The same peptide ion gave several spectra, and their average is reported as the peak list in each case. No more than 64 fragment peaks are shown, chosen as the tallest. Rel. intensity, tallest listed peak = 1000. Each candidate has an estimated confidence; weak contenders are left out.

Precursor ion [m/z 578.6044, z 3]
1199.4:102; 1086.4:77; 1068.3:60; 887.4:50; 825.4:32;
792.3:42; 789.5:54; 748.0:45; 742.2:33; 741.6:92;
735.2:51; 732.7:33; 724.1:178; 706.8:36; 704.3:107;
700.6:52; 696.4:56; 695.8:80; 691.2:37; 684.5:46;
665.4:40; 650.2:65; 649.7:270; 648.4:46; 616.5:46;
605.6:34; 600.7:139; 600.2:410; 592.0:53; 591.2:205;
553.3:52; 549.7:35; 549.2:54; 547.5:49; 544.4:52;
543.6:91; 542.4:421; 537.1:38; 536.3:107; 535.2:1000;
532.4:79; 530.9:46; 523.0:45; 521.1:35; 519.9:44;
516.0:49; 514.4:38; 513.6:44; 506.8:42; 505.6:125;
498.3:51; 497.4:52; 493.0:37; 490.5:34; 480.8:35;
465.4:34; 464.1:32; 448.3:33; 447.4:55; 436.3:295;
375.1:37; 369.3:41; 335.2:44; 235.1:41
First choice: AYNDIFTC[+57.0215]TLVTC[+57.0215]R (prob. 99%)
Molecular formula: C74H116N20O24S2
Calculated mass: 1732.7913 Da
From protein: Acetyl-CoA carboxylase (cut6, P78820)
Peak annotations: 235.1 b2, 335.2 y2, 436.3 y3, 464.1 b4, 505.6 y8 2+, 535.2 y4, 536.3 y4 13C, 591.2 b10-H2O 2+, 600.2 b10 2+, 648.4 y5, 649.7 b11 2+, 724.1 b6, 741.6 y12-H2O 2+ or y12-NH3 2+, 825.4 b7, 1086.4 b9, 1199.4 b10

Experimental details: Taxonomy: Schizosaccharomyces pombe. Fragmentation was carried out by CID. Low-resolution MS/MS; allow 0.5 m/z on fragment masses.